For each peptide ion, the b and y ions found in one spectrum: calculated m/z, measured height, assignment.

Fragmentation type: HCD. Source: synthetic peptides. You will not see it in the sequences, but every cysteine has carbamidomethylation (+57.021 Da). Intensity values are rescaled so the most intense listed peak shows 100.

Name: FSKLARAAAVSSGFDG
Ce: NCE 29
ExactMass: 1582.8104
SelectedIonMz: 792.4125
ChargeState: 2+
mass: [191.066, 235.108, 338.135, 363.203, 395.156, 423.253, 458.772, 476.287, 482.188, 508.306, 547.324, 551.822, 569.220, 595.338, 623.849, 668.289, 675.362, 697.383, 703.425, 718.878, 754.896, 774.462, 845.499, 916.536, 1015.605, 1037.501, 1102.637, 1108.538, 1189.669, 1221.622, 1246.690, 1349.717, 1393.759]
i: [26, 10, 23, 7, 10, 4, 12, 9, 16, 18, 6, 18, 32, 10, 35, 9, 13, 30, 7, 4, 53, 4, 29, 38, 100, 9, 30, 22, 18, 18, 59, 6, 6]
ion: ["y2", "b2", "y3", "b3", "y4", "b8^2", "b9^2", "b4", "y5", "b10^2", "b5", "b11^2", "y6", "b12^2", "b13^2", "y7", "y14^2", "b14^2", "b6", "y15^2", "b15^2", "b7", "b8", "b9", "b10", "y11", "b11", "y12", "b12", "y13", "b13", "y14", "b14"]

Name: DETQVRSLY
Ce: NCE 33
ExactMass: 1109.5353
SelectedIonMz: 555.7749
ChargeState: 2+
mass: [182.081, 245.077, 295.165, 346.124, 365.180, 383.216, 408.696, 433.740, 465.238, 474.183, 538.298, 637.367, 729.353, 765.425, 816.385, 866.473, 929.469]
i: [62, 90, 5, 14, 2, 1, 3, 7, 1, 6, 60, 96, 14, 70, 27, 100, 22]
ion: ["y1", "b2", "y2", "b3", "b6^2", "y6^2", "b7^2", "y7^2", "b8^2", "b4", "y4", "y5", "b6", "y6", "b7", "y7", "b8"]

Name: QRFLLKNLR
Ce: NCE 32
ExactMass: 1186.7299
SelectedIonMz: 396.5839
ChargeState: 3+
mass: [175.119, 216.621, 265.674, 273.163, 285.167, 288.203, 322.216, 402.246, 432.235, 450.774, 452.292, 530.341, 545.319, 643.425, 658.404, 756.509, 786.498]
i: [33, 4, 5, 2, 24, 19, 3, 100, 50, 3, 2, 95, 74, 23, 23, 1, 3]
ion: ["y1", "b3^2", "y4^2", "b4^2", "b2", "y2", "y5^2", "y3", "b3", "b7^2", "y7^2", "y4", "b4", "y5", "b5", "y6", "b6"]

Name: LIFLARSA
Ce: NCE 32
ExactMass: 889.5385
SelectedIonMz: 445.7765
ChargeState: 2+
mass: [227.175, 333.188, 374.244, 404.225, 517.309, 664.378, 777.462]
i: [13, 3, 1, 18, 22, 100, 8]
ion: ["b2", "y3", "b3", "y4", "y5", "y6", "y7"]

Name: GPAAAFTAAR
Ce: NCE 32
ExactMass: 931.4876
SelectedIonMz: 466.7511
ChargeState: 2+
mass: [155.081, 175.119, 226.119, 246.156, 297.156, 317.193, 368.193, 418.241, 438.240, 515.261, 565.309, 636.346, 707.383, 778.421]
i: [67, 15, 60, 3, 23, 7, 8, 25, 6, 2, 70, 100, 81, 69]
ion: ["b2", "y1", "b3", "y2", "b4", "y3", "b5", "y4", "y9^2", "b6", "y5", "y6", "y7", "y8"]

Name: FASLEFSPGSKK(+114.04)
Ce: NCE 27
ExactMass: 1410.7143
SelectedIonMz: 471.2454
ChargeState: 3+
mass: [219.113, 261.156, 306.145, 315.682, 359.198, 389.251, 419.229, 476.283, 497.254, 533.304, 548.271, 597.312, 630.357, 632.830, 695.340, 717.389, 782.372, 864.457, 993.500]
i: [13, 1, 4, 88, 11, 5, 1, 9, 1, 27, 15, 2, 100, 2, 10, 16, 2, 10, 6]
ion: ["b2", "y1", "b3", "y5^2", "y6^2", "y2", "b4", "y3", "y8^2", "y4", "b5", "y10^2", "y5", "y11^2", "b6", "y6", "b7", "y7", "y8"]

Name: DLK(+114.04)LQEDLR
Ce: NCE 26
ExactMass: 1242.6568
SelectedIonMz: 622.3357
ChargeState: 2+
mass: [175.119, 229.118, 288.203, 403.230, 471.256, 508.280, 532.273, 564.822, 584.340, 660.331, 712.399, 773.415, 841.441, 956.468, 1015.553, 1069.552]
i: [7, 4, 37, 8, 59, 68, 19, 11, 18, 61, 5, 100, 4, 8, 21, 2]
ion: ["y1", "b2", "y2", "y3", "b3", "y7^2", "y4", "y8^2", "b4", "y5", "b5", "y6", "b6", "b7", "y7", "b8"]

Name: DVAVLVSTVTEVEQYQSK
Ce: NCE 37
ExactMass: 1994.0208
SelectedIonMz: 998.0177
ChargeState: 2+
mass: [147.113, 215.103, 234.145, 286.140, 362.203, 385.208, 498.292, 525.267, 597.361, 653.325, 782.368, 881.436, 1010.479, 1111.527, 1210.595, 1311.643, 1398.675, 1497.743, 1610.827]
i: [4, 44, 13, 100, 9, 60, 28, 22, 12, 16, 17, 9, 4, 15, 4, 4, 10, 5, 2]
ion: ["y1", "b2", "y2", "b3", "y3", "b4", "b5", "y4", "b6", "y5", "y6", "y7", "y8", "y9", "y10", "y11", "y12", "y13", "y14"]

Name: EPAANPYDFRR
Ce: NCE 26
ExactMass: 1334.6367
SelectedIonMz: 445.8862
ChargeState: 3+
mass: [175.119, 239.648, 297.161, 378.693, 427.219, 478.288, 484.241, 519.759, 555.278, 593.315, 603.804, 756.379, 853.432]
i: [4, 11, 2, 2, 81, 6, 58, 47, 100, 2, 2, 1, 1]
ion: ["y1", "y3^2", "y4^2", "y5^2", "y6^2", "y3", "y7^2", "y8^2", "y9^2", "y4", "y10^2", "y5", "y6"]

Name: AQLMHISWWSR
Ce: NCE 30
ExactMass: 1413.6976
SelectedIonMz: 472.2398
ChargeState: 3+
mass: [175.119, 200.103, 262.151, 313.187, 448.230, 486.246, 551.766, 581.286, 608.308, 634.310, 672.338, 721.342, 781.403, 834.426, 971.485, 1102.525]
i: [10, 30, 10, 2, 24, 66, 18, 4, 23, 21, 4, 100, 4, 58, 22, 4]
ion: ["y1", "b2", "y2", "b3", "y3", "y7^2", "y8^2", "b5", "y9^2", "y4", "y10^2", "y5", "b7", "y6", "y7", "y8"]